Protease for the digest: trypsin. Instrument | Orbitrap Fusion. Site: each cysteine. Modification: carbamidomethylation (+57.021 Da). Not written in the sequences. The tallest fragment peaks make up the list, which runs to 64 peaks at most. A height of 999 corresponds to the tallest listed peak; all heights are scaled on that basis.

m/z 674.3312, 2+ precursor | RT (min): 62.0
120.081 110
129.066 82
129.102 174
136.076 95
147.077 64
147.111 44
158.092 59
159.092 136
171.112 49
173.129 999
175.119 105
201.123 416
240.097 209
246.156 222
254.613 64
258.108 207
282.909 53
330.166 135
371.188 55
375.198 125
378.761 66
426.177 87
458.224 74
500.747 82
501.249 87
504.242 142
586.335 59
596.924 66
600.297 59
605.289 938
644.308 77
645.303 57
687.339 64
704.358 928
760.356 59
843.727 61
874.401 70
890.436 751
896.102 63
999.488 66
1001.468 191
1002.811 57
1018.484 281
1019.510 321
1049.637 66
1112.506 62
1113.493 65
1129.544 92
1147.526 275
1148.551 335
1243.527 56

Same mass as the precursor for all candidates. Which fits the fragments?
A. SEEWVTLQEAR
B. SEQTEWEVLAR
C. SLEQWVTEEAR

Answer C: SLEQWVTEEAR.

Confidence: near certain
Matched peaks: 173.129 (a2) | 605.289 (y5) | 704.358 (y6) | 890.436 (y7) | 201.123 (b2) | 246.156 (y2) | 240.097 (int(EQ-H2O)) | 258.108 (int(EQ)) | 1001.468 (y8-NH3) | 504.242 (y4) | 159.092 (W immonium) | 330.166 (b3) | 375.198 (y3) | 175.119 (y1) | 501.249 (y8-H2O²⁺ 13C) | 500.747 (y8-H2O²⁺) | 644.308 (b5) | 458.224 (b4) | 158.092 (y1-NH3)